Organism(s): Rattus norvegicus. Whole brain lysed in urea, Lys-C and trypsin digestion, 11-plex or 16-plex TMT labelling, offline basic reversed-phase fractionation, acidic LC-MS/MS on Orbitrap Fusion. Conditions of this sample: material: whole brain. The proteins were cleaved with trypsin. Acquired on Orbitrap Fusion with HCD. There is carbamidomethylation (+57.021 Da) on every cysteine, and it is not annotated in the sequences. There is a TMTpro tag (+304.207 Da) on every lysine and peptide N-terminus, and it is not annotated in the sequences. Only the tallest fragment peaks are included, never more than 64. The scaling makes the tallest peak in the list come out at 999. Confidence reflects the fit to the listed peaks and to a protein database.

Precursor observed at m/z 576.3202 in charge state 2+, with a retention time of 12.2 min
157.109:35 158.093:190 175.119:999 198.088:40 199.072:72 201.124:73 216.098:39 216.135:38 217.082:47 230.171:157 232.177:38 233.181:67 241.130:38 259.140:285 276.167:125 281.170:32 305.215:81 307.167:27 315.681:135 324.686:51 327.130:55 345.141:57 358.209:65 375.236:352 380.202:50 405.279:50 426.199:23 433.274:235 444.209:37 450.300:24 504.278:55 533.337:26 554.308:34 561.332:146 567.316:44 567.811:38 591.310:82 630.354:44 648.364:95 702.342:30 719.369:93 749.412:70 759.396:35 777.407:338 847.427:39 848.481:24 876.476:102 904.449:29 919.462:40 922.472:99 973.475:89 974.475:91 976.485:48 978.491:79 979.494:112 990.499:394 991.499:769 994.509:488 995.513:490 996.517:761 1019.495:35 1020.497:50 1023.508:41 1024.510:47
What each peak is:
175.119	y(1)
375.236	y(3)
777.407	b(4)
433.274	b(1)
158.093	y(1)-NH3
561.332	b(2)
648.364	b(3)
719.369	y(6)
591.310	y(5)
305.215	whole tag
749.412	a(4)
358.209	y(3)-NH3
345.141	QSE internal
504.278	y(4)
327.130	QSE-H2O internal
405.279	a(1)
567.316	p-H2O++
630.354	b(3)-H2O
567.811	p-NH3++
759.396	b(4)-H2O
157.109	y(1)-H2O
702.342	y(6)-NH3
533.337	a(2)
Top candidate: QQSESLR
How sure: 95%
Runners-up: none close
Error: -0.7 ppm; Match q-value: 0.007; From protein: Cation channel sperm-associated protein 2 (Catsper2, Q6AXP6); Precursor neutral mass: 1150.626 Da